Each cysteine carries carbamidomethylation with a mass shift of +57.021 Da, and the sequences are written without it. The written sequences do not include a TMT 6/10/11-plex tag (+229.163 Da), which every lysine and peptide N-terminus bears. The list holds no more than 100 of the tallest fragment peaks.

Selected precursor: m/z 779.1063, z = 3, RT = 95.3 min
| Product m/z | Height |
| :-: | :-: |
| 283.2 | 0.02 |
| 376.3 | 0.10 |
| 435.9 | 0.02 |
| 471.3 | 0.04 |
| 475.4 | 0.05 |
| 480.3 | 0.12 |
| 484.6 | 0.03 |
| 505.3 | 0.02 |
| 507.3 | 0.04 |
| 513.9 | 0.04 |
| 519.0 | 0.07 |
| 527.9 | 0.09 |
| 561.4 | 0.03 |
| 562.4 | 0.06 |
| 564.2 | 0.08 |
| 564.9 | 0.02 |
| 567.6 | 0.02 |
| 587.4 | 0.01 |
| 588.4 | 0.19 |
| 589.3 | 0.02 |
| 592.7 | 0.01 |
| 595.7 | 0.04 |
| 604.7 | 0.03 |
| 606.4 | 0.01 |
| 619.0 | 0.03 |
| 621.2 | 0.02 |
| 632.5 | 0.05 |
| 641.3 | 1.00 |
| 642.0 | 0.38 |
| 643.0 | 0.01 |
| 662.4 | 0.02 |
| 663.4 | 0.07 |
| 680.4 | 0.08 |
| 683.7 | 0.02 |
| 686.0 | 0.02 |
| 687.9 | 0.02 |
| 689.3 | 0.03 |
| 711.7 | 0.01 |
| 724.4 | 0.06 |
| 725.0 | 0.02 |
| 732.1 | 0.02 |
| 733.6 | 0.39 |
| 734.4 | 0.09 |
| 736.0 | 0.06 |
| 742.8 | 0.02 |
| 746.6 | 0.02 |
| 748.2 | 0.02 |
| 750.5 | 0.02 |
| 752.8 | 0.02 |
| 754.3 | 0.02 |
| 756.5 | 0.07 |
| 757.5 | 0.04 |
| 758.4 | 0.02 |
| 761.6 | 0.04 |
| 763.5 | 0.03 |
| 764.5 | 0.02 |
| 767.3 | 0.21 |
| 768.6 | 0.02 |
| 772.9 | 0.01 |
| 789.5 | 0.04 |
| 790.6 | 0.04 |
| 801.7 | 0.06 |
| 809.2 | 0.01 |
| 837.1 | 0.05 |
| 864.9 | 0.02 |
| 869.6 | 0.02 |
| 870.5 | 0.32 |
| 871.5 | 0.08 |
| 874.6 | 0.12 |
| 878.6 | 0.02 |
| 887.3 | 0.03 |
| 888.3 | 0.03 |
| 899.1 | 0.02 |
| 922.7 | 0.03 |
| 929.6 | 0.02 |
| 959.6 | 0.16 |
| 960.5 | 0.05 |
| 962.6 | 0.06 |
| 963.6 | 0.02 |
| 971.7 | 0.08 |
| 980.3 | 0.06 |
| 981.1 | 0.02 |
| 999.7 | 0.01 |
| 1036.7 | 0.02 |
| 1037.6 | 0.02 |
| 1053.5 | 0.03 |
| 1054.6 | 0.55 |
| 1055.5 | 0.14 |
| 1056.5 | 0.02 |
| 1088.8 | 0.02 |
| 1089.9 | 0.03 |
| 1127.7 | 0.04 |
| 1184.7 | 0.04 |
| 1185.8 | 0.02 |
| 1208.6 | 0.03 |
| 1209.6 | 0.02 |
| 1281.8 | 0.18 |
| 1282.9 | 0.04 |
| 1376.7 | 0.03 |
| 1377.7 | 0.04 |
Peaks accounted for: 376.3 is y1 +K, 562.4 is y3 +SV, 663.4 is y4 +T, 734.4 is y5 +A, 959.6 is y7 +PQ, 480.3 is y7 2+, 1127.7 is y9 +PA, 1184.7 is y10 +G, 1281.8 is y11 +P, 641.3 is y11 2+, 733.6 is y13 2+ +PS, 790.6 is y14 2+ +N, 874.6 is y16 2+ +PA, 588.4 is b4, 756.5 is b6 +PA, 870.5 is b7 +N, 1054.6 is b9 +PS, 527.9 is b9 2+, 1208.6 is b11 +PG, 1376.7 is b13 +PA, 837.1 is b16 2+ +PQA, 1037.6 is b9-NH3, 971.7 is b19-H2O 2+, 589.3 is b4 M+1, 757.5 is b6 M+1, 871.5 is b7 M+1, 960.5 is y7 M+1, 1055.5 is b9 M+1, 1185.8 is y10 M+1, 1209.6 is b11 M+1, 1282.9 is y11 M+1
What it could be:
1) TSGLPANPSPGPAPQATSVK	almost certain
Modifications: only the fixed ones | Chemical formula: C97[13C]8H173N25[15N]2O32 | Monoisotopic mass: 2334.2949 Da | Mass error: +0.9 ppm | Explained intensity: 63% | Backbone bonds with an ion: 11 of 19 | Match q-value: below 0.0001 | Organism: Homo sapiens | Neutral mass: 2334.297 Da | Stretches of unproven order: T1-L4, P5-A6, P8-S9, P12-A13, P14-Q15, S18-V19

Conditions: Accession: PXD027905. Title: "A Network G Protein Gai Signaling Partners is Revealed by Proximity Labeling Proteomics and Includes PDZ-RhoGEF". The sample was sourced from Homo sapiens. Digested with trypsin. The peptide ions were fragmented by CID; the mass spectrometer was Orbitrap Fusion. Fragment masses are of low resolution, good to about 0.5 m/z.